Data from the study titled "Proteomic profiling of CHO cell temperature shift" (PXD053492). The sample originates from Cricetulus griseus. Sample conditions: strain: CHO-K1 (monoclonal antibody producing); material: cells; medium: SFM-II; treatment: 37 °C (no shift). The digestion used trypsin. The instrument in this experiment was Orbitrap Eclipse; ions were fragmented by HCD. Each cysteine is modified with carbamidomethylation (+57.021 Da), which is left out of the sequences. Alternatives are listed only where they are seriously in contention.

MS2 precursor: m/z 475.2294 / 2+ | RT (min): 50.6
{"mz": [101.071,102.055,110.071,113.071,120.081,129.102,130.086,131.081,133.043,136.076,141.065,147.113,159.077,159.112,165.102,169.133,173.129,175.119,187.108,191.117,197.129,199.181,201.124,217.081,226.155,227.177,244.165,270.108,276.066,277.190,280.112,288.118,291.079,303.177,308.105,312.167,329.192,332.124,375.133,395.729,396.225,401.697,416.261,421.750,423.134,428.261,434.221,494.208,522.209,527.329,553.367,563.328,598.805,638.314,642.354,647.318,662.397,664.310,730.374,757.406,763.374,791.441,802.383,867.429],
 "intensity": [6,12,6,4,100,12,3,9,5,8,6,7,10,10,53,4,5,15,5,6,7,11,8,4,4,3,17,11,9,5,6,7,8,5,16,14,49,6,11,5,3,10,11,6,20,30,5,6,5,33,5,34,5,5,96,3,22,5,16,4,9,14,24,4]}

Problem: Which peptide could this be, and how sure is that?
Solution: FCDVVPGR, probability 99%

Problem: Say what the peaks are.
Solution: y1 175.119, y3 329.192, y4 428.261, y5 527.329, y6 642.354, y7 802.383, y7²⁺ 401.697, b2 308.105, b3 423.134, y3-NH3 312.167, a2 280.112, internal VP-CO 169.133, internal VP 197.129, internal CD 276.066, internal CDV 375.133, immonium F 120.081, immonium C(cam) 133.043

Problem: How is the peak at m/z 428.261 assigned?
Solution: At m/z 428.261: y4, corresponding to the last 4 residues (VPGR), charge 1+.

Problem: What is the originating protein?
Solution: Inositol-3-phosphate synthase 1 (Isyna1, A0A061IMX3), residues 234 to 241; number of other genes with the same peptide: 1.

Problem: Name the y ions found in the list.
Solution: y1, y3, y4, y5, y6 and y7.